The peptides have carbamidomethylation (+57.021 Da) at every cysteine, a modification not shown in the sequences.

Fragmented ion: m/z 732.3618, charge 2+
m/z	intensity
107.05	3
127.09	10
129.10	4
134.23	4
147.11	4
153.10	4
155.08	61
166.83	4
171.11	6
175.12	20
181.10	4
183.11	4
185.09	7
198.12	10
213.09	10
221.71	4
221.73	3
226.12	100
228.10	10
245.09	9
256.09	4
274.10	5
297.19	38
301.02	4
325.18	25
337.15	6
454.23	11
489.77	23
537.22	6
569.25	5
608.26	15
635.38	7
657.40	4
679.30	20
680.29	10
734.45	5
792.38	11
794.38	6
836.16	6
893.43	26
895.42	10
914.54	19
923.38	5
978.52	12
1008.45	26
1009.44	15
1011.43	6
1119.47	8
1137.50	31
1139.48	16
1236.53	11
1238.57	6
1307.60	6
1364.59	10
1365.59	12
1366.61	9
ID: DGTPDPM[Oxidation]VFTLVR
Probability: 90%
Competing matches: none
Modifications: oxidation on M7
Precursor error: -2.4 ppm
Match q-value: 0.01
Protein: Carboxy-terminal-processing protease (ctpA, A0A0K2GG72)
Location: 172-184
Protein's organism: Nitrospira moscoviensis
Order not fixed by the main ion series: D1-T3, P4-D5, P6-M7, F9-V12
Interpreted peaks:
* 175.12 = y1
* 256.09 = b3-H2O
* 274.10 = b3
* 489.77 = y8(2+)
* 635.38 = y5
* 734.45 = y6
* 914.54 = y8-CH4SO

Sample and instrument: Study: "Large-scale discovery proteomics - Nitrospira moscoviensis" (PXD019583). Sample organism: Nitrospira moscoviensis. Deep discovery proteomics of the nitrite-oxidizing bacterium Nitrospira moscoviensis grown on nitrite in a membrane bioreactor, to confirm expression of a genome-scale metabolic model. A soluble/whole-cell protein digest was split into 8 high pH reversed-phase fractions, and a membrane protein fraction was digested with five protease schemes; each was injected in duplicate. Sample conditions: run type: fraction series; strain: M-1; genome: NZ_CP011801.1; material: cells; medium: NOB mineral salts medium with nitrite; setting: membrane bioreactor, steady state; extract: soluble protein fraction, high pH reversed-phase fractionated; fraction: high pH fraction 5. Proteins were proteolysed with trypsin. Instrument of acquisition: Q Exactive.